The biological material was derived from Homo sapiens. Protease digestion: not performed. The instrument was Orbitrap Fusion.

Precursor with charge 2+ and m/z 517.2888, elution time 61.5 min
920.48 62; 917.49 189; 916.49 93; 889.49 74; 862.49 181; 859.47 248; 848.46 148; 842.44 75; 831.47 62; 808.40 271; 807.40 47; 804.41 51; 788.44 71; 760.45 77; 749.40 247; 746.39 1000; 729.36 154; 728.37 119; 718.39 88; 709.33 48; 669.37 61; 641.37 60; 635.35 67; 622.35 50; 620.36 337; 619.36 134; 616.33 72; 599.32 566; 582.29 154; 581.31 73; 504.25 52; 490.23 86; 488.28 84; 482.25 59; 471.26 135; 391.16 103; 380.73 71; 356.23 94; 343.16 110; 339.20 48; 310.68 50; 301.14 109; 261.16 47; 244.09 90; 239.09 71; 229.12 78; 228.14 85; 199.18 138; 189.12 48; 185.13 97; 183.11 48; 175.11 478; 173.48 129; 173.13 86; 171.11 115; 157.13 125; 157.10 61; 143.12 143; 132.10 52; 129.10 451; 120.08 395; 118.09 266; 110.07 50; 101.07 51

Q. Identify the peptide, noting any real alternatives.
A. {"KQVDQFLGV": 0.99}

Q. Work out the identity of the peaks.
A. 746.39 = b6; 599.32 = b5; 175.11 = y2; 120.08 = immonium F; 118.09 = y1; 859.47 = b7; 729.36 = b6-NH3; 582.29 = b5-NH3; 143.12 = internal LG-CO; 471.26 = b4; 728.37 = b6-H2O; 171.11 = internal LG; 343.16 = internal QVD; 391.16 = internal DQF; 356.23 = b3; 916.49 = b8; 244.09 = internal DQ; 718.39 = a6; 490.23 = internal VDQF; 228.14 = internal QV; 842.44 = b7-NH3; 581.31 = b5-H2O; 831.47 = a7; 157.10 = y2-H2O; 504.25 = internal DQFL; 101.07 = immonium Q; 339.20 = b3-NH3; 261.16 = internal FL

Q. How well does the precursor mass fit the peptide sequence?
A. m/z (calc) = 517.2875; error = +2.6 ppm.

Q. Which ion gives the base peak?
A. For m/z 746.39, the assignment is b6: the first 6 residues (KQVDQF), charge 1+.

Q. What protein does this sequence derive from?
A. Thyroglobulin (TG, P01266), residues 2223 to 2231.